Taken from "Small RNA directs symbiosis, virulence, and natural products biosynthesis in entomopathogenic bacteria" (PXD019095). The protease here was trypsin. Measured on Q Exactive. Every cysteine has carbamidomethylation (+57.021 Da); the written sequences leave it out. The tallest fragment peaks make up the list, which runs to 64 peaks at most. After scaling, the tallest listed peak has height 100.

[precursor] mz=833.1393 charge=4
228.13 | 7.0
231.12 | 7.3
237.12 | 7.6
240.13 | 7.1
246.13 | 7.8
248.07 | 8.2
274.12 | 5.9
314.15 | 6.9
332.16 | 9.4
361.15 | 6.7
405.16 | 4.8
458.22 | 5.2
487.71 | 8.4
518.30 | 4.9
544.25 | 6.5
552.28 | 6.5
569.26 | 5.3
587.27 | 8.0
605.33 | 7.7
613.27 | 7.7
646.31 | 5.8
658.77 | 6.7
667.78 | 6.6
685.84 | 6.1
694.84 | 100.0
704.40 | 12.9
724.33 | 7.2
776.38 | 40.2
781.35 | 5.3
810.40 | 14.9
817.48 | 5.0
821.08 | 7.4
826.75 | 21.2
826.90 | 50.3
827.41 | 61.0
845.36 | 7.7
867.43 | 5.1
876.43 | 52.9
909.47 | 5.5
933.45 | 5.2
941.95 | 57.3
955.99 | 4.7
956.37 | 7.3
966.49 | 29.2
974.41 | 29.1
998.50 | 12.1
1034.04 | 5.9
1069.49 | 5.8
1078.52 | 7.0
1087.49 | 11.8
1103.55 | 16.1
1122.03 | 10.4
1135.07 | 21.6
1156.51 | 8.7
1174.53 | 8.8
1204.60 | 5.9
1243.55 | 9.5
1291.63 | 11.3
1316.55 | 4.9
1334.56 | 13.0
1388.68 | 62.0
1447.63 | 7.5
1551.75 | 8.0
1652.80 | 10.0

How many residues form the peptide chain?
The peptide has 29 residues.

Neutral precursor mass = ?
With 1.00728 as the proton mass, (m/z − 1.00728) × 4 = 3328.528 Da.

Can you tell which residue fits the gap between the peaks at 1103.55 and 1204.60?
gap=101.05; residue=threonine (T); residue mass=101.05

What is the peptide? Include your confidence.
#1 EKAEESGNELSCIMVTYPSTHGVYEETIR, confident, 99%

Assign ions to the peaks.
[(231.12, "MV internal"), (240.13, "b_2-H2O"), (246.13, "CI-CO internal"), (248.07, "SC internal"), (274.12, "CI internal"), (314.15, "MVT-H2O internal"), (332.16, "MVT internal"), (361.15, "LSC internal"), (405.16, "CIM internal"), (458.22, "b_4"), (487.71, "b_9 2+"), (518.30, "y_4"), (544.25, "b_10 2+"), (552.28, "y_9 2+"), (569.26, "b_5-H2O"), (587.27, "b_5"), (646.31, "y_11 2+"), (658.77, "b_12-H2O 2+"), (667.78, "b_12 2+"), (685.84, "y_12-H2O 2+"), (694.84, "y_12 2+"), (724.33, "b_13 2+"), (776.38, "y_13 2+"), (810.40, "y_6"), (826.90, "y_14 2+"), (827.41, "y_14 2+ 13C"), (845.36, "b_8"), (867.43, "y_15-H2O 2+"), (876.43, "y_15 2+"), (909.47, "y_7"), (933.45, "y_16-NH3 2+"), (941.95, "y_16 2+"), (966.49, "y_8"), (974.41, "b_9"), (998.50, "y_17 2+"), (1078.52, "y_18 2+"), (1087.49, "b_10"), (1103.55, "y_9"), (1122.03, "y_19 2+"), (1156.51, "b_11-H2O"), (1174.53, "b_11"), (1204.60, "y_10"), (1291.63, "y_11"), (1316.55, "b_12-H2O"), (1334.56, "b_12"), (1388.68, "y_12"), (1447.63, "b_13"), (1551.75, "y_13"), (1652.80, "y_14")]

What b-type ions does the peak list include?
b4, b5, b8, b9, b10, b11, b12 and b13.

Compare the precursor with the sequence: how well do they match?
The error is +1.6 ppm, given a calculated m/z of 833.1380.

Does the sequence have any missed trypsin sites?
The count is 1, after K2.